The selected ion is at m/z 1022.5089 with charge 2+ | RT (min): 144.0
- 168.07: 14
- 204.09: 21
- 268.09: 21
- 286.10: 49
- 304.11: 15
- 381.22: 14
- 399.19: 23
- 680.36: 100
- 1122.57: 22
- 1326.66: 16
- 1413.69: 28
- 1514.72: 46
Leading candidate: DTSLLTSGFALEEPTTFSK (very likely)
PTMs: none; Precursor error: -0.8 ppm; Matched intensity: 85%; Measured neutral mass: 2043.003 Da; Cleavage: one end was not made by the enzyme; Order taken from the database: D1-S3, G8-F9, A10-E13, P14-T16, F17-K19
Peak identities:
680.36,y6
286.10,b3-H2O
1514.72,y14
1413.69,y13
399.19,b4-H2O
1122.57,y10
1326.66,y12
304.11,b3
381.22,y3

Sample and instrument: Digestion: trypsin. MS/MS acquired on Q Exactive Plus.